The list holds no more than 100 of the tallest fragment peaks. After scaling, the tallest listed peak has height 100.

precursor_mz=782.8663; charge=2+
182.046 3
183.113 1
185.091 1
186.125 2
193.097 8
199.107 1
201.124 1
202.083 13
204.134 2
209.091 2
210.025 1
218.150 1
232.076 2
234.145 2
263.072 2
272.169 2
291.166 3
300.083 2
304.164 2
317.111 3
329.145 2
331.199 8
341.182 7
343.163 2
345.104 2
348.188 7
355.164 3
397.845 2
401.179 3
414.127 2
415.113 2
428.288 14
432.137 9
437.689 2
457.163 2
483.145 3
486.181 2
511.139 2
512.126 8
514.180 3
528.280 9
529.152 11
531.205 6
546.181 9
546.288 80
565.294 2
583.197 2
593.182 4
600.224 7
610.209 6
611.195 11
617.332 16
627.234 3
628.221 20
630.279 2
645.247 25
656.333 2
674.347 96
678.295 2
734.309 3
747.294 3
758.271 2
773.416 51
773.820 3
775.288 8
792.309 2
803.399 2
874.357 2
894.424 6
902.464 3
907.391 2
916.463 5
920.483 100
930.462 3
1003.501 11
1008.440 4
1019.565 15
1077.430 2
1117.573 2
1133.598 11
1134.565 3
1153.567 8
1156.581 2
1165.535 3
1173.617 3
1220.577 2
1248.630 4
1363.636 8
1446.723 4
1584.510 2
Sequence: NSDDNVFVGAPTGSGK
Confidence in the match: firm
Modified residues: none
Chemical formula: C65H101N19O26
From protein: U5 small nuclear ribonucleoprotein 200 kDa helicase (SNRNP200, O75643)
Protein positions: 1341-1356
Stretches of unproven order: N1-S2, P11-T12, G15-K16
Peak identities: 186.125 y2-18 | 199.107 internal-PT | 202.083 b2 | 204.134 y2 | 291.166 y3 | 300.083 b3-17 | 304.164 internal-FVG | 317.111 b3 | 329.145 internal-DNV | 343.163 internal-PTGS | 345.104 internal-DDN | 348.188 y4 | 414.127 b4-18 | 415.113 b4-17 | 432.137 b4 | 528.280 y6-18 | 529.152 b5-17 | 546.181 b5 | 546.288 y6 | 617.332 y7 | 627.234 b6-18 | 628.221 b6-17 | 645.247 b6 | 656.333 y8-18 | 674.347 y8 | 773.416 y9 | 775.288 b7-17 | 792.309 b7 | 874.357 b8-17 | 902.464 y10-18 | 920.483 y10 | 1019.565 y11 | 1133.598 y12 | 1248.630 y13 | 1363.636 y14

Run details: This one is from Homo sapiens. Sample conditions: run type: fraction series; material: cell lysate tryptic digest; method: 2D SCX-RP UHPLC-MS/MS, short gradients; fraction: SCX 5 mM salt step. Peptides were fragmented with HCD.